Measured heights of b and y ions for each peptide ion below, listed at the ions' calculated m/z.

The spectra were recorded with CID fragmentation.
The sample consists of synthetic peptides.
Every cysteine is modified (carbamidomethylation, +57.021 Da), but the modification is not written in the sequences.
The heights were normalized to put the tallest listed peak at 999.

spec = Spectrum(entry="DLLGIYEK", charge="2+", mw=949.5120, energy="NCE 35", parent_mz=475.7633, peakList=[(147.113, 10, "y1+"), (229.118, 529, "b2+"), (276.155, 10, "y2+"), (342.202, 290, "b3+"), (361.708, 100, "y6++"), (399.224, 50, "b4+"), (418.250, 20, "y7++"), (439.219, 170, "y3+"), (512.308, 80, "b5+"), (552.303, 60, "y4+"), (609.324, 949, "y5+"), (675.371, 20, "b6+"), (722.408, 999, "y6+"), (804.414, 40, "b7+")])

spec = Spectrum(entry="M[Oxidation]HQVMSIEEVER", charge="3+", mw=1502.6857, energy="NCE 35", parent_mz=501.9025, peakList=[(175.119, 296, "y1+"), (202.119, 19, "y3++"), (256.618, 55, "b4++"), (266.640, 37, "y4++"), (285.102, 92, "b2+"), (304.162, 296, "y2+"), (322.138, 130, "b5++"), (331.161, 148, "y5++"), (365.654, 92, "b6++"), (387.703, 703, "y6++"), (403.230, 296, "y3+"), (413.160, 518, "b3+"), (422.196, 647, "b7++"), (431.219, 259, "y7++"), (486.717, 999, "b8++"), (496.740, 74, "y8++"), (512.229, 148, "b4+"), (532.273, 500, "y4+"), (546.274, 55, "y9++"), (551.239, 462, "b9++"), (600.773, 259, "b10++"), (610.303, 92, "y10++"), (643.269, 314, "b5+"), (661.315, 759, "y5+"), (665.294, 222, "b11++"), (678.832, 74, "y11++"), (730.301, 204, "b6+"), (774.399, 204, "y6+"), (843.385, 111, "b7+"), (861.431, 148, "y7+")])

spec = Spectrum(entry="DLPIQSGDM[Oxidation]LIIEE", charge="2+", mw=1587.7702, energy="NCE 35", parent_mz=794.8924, peakList=[(277.103, 104, "y2+"), (326.171, 62, "b3+"), (390.187, 416, "y3+"), (439.255, 146, "b4+"), (503.271, 62, "y4+"), (567.314, 135, "b5+"), (616.355, 62, "y5+"), (654.346, 94, "b6+"), (711.367, 73, "b7+"), (763.391, 104, "y6+"), (826.394, 31, "b8+"), (878.418, 42, "y7+"), (935.439, 125, "y8+"), (973.430, 73, "b9+"), (1022.471, 219, "y9+"), (1086.514, 146, "b10+"), (1150.530, 333, "y10+"), (1199.598, 999, "b11+"), (1312.682, 603, "b12+"), (1360.667, 10, "y12+"), (1441.724, 52, "b13+")])

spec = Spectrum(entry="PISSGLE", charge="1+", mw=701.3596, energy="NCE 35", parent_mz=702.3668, peakList=[(211.144, 30, "b2+"), (261.145, 30, "y2+"), (298.176, 150, "b3+"), (318.166, 40, "y3+"), (385.208, 90, "b4+"), (405.198, 70, "y4+"), (442.230, 220, "b5+"), (492.230, 380, "y5+"), (555.314, 999, "b6+"), (605.314, 30, "y6+")])

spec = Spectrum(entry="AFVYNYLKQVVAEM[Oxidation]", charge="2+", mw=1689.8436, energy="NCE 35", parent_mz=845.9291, peakList=[(295.096, 102, "y2+"), (366.133, 390, "y3+"), (465.201, 186, "y4+"), (467.257, 34, "y8++"), (481.245, 17, "b4+"), (548.789, 17, "y9++"), (564.270, 102, "y5+"), (595.287, 17, "b5+"), (605.810, 51, "y10++"), (613.832, 119, "b10++"), (663.366, 423, "b11++"), (687.342, 51, "y11++"), (692.328, 119, "y6+"), (698.885, 559, "b12++"), (736.876, 34, "y12++"), (758.351, 68, "b6+"), (763.406, 288, "b13++"), (810.411, 68, "y13++"), (820.423, 186, "y7+"), (871.435, 85, "b7+"), (933.507, 68, "y8+"), (999.530, 102, "b8+"), (1096.571, 68, "y9+"), (1127.588, 68, "b9+"), (1210.614, 51, "y10+"), (1226.657, 356, "b10+"), (1325.725, 999, "b11+"), (1373.677, 34, "y11+"), (1396.762, 339, "b12+"), (1525.805, 85, "b13+")])

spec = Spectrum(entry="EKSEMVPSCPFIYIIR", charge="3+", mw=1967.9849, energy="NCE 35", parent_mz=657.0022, peakList=[(345.177, 20, "b3+"), (401.287, 30, "y3+"), (461.281, 240, "y7++"), (524.726, 80, "b9++"), (541.297, 60, "y8++"), (564.350, 110, "y4+"), (605.260, 20, "b5+"), (633.339, 999, "y10++"), (646.786, 40, "b11++"), (677.434, 60, "y5+"), (682.873, 60, "y11++"), (703.328, 40, "b12++"), (704.328, 310, "b6+"), (824.503, 20, "y6+"), (888.413, 20, "b8+"), (921.556, 210, "y7+"), (1048.444, 70, "b9+")])

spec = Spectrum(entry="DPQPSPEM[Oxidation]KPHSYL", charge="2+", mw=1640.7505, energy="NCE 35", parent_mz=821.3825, peakList=[(341.146, 20, "b3+"), (525.230, 20, "b5+"), (559.271, 40, "y9++"), (602.787, 10, "y10++"), (616.309, 50, "y5+"), (630.788, 30, "b11++"), (651.313, 330, "y11++"), (674.304, 80, "b12++"), (715.343, 50, "y12++"), (744.404, 20, "y6+"), (751.326, 20, "b7+"), (755.835, 110, "b13++"), (763.869, 999, "y13++"), (891.439, 30, "y7+"), (1026.456, 30, "b9+"), (1117.535, 90, "y9+"), (1204.567, 20, "y10+"), (1301.620, 260, "y11+")])

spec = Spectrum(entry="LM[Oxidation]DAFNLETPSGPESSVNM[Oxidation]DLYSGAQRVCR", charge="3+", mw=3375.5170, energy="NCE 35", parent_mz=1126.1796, peakList=[(447.191, 20, "b4+"), (467.238, 20, "y8++"), (548.769, 20, "y9++"), (594.259, 20, "b5+"), (605.311, 30, "y10++"), (662.825, 20, "y11++"), (708.302, 30, "b6+"), (736.343, 10, "y12++"), (793.364, 70, "y13++"), (821.386, 50, "b7+"), (842.898, 10, "y14++"), (886.414, 50, "y15++"), (929.930, 70, "y16++"), (933.468, 60, "y8+"), (950.429, 40, "b8+"), (1042.978, 60, "y18++"), (1051.476, 80, "b9+"), (1071.489, 120, "y19++"), (1115.005, 50, "y20++"), (1163.531, 999, "y21++"), (1209.616, 30, "y10+"), (1214.055, 619, "y22++"), (1278.576, 500, "y23++"), (1335.118, 220, "y24++"), (1392.140, 280, "y25++"), (1465.674, 190, "y26++"), (1472.160, 10, "b27++"), (1501.193, 70, "y27++"), (1518.678, 10, "b14+"), (1558.706, 160, "y28++")])